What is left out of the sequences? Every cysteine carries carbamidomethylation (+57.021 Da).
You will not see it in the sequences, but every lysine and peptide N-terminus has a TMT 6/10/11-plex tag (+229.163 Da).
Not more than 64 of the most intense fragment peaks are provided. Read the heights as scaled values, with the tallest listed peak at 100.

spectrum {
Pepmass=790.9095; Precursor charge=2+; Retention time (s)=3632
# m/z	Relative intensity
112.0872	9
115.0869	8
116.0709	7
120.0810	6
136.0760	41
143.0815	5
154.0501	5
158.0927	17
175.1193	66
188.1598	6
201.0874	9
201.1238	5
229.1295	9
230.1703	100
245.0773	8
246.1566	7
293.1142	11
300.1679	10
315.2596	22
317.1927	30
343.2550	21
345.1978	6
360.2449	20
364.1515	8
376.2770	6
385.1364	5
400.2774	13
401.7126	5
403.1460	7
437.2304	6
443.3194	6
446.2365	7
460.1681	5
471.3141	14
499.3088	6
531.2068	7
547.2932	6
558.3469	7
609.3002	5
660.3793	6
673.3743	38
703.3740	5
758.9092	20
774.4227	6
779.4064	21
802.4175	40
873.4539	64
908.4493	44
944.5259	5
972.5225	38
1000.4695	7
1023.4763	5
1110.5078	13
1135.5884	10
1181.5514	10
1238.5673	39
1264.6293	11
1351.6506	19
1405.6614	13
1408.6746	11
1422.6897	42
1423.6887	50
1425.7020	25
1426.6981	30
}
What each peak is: 175.1193 [y1 +R] | 246.1566 [y2 +A] | 317.1927 [y3 +A] | 446.2365 [y4 +E] | 609.3002 [y5 +Y] | 779.4064 [y7 +AV] | 908.4493 [y8 +E] | 1023.4763 [y9 +D] | 1110.5078 [y10 +S] | 1181.5514 [y11 +A] | 1238.5673 [y12 +G] | 343.2550 [b1 +L] | 400.2774 [b2 +G] | 471.3141 [b3 +A] | 558.3469 [b4 +S] | 673.3743 [b5 +D] | 802.4175 [b6 +E] | 873.4539 [b7 +A] | 972.5225 [b8 +V] | 1135.5884 [b9 +Y] | 1264.6293 [b10 +E] | 158.0927 [y1-17] | 229.1295 [y2-17] | 300.1679 [y3-17] | 315.2596 [a1] | 443.3194 [a3] | 774.4227 [a6] | 944.5259 [a8] | 115.0869 [int AA-28] | 143.0815 [int AA] | 201.0874 [int EA] | 245.0773 [int DE] | 293.1142 [int YE] | 364.1515 [int YEA] | 403.1460 [int ASDE] | 112.0872 [immonium R-17] | 136.0760 [immonium Y] | 230.1703 [tag ion]
Sequences that fit:
#1 LGASDEAVYEAAR [99%]
Formula: C65[13C]4H110N17[15N]O24; Calculated monoisotopic mass: 1579.8045 Da; Error: -0.0 ppm; Backbone bonds with an ion: 12 of 12; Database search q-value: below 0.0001; Order not shown by the fragments: none

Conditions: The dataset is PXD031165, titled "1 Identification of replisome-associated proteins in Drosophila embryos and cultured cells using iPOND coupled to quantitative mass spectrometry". Organism: Drosophila melanogaster. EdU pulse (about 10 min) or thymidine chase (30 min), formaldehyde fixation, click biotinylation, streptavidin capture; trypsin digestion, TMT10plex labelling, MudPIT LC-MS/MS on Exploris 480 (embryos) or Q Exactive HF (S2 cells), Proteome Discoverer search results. Experimental condition: extract: iPOND streptavidin pull-down of EdU-labelled nascent chromatin; multiplexed conditions: EdU pulse and thymidine chase replicates. Digestion protease: trypsin. Fragmentation mode: HCD.